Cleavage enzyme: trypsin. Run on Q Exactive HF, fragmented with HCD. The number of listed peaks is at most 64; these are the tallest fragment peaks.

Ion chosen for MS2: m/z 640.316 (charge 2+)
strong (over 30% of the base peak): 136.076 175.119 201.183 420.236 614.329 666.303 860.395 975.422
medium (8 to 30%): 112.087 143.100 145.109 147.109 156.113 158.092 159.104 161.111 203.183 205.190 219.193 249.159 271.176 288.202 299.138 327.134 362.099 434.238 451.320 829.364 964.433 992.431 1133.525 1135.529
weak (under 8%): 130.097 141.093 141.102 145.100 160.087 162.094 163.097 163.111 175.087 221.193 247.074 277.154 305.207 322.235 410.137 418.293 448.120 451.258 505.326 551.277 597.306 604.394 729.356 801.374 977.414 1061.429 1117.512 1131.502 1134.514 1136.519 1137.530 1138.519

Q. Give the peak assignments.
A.
112.087	immonium R-17
136.076	immonium Y
158.092	y1-17
175.119	y1
247.074	MD internal
249.159	YL-28 internal
271.176	y2-17
277.154	YL internal
288.202	y2
299.138	YY-28 internal
327.134	YY internal
410.137	MDY internal
420.236	b1
434.238	y3-17
451.258	y3
551.277	b2
597.306	y4-17
614.329	y4
666.303	b3
729.356	y5
801.374	a4
829.364	b4
860.395	y6
964.433	a5
992.431	b5

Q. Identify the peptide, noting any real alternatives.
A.
1) [iTRAQ8plex]-DMDYYLR, 99%

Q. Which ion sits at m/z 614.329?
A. The peak at m/z 614.329 is y4: the last 4 residues (YYLR), charge 1+.

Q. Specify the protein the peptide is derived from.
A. Phycobilisome core component (apcF, B0JFY1), residues 85 to 91; it is shared, with other genes numbering 1.

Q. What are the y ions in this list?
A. y1, y2, y3, y4, y5 and y6.